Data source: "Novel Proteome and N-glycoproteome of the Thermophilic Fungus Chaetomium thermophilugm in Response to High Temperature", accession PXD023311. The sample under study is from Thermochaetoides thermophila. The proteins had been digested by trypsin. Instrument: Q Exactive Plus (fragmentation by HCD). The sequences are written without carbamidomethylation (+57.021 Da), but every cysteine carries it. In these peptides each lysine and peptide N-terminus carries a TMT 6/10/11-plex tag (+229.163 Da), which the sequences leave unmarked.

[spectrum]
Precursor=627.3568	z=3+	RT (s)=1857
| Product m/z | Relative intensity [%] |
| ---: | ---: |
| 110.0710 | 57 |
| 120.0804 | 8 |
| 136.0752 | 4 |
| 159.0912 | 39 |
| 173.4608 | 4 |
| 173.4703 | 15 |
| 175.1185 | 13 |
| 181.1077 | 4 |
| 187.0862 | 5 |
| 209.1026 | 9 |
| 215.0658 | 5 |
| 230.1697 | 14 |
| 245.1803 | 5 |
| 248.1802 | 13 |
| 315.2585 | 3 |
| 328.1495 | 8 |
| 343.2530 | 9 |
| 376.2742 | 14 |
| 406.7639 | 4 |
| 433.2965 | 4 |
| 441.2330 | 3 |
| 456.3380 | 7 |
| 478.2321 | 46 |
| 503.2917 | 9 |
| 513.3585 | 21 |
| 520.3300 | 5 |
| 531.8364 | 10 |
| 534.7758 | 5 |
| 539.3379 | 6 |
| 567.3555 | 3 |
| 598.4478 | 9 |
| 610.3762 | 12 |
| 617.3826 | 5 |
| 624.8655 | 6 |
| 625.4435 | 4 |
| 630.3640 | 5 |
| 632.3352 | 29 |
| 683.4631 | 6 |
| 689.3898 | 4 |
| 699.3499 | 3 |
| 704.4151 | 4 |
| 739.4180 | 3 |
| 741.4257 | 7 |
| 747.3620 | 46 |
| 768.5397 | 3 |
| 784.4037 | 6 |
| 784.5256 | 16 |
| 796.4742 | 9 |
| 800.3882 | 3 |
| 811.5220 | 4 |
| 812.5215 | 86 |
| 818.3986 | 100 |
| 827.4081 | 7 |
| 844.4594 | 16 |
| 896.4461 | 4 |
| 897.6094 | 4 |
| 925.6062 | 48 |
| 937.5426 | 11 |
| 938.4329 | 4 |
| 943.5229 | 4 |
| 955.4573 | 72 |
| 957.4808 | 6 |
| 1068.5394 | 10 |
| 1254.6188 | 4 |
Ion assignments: 110.0710 immonium H; 159.0912 immonium W; 175.1185 y1; 181.1077 int. HA-CO; 209.1026 int. HA; 230.1697 whole tag; 315.2585 a1; 343.2530 b1; 456.3380 b2; 478.2321 y8++; 503.2917 y4; 513.3585 b3; 531.8364 b7++; 534.7758 y9++; 567.3555 b8++; 624.8655 b9++; 632.3352 y5; 689.3898 b10++; 747.3620 y6; 784.5256 a5; 800.3882 y7-H2O; 812.5215 b5; 818.3986 y7; 897.6094 a6; 925.6062 b6; 938.4329 y8-NH3; 955.4573 y8; 1068.5394 y9; 1254.6188 y10
Proposed sequence: IIGLWIHADETNIR [99%]
PTMs: only the fixed ones
Bond coverage: 11 of 13
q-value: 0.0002
Organism: Chaetomium thermophilum
Neutral mass: 1879.049 Da
Another precursor seems to contribute: TGEIVDVPVGPELLGR, charge 3, m/z 627.36; its peaks: 630.3640 b4; 741.4257 y7; 844.4594 b6; 937.5426 y9; 943.5229 b7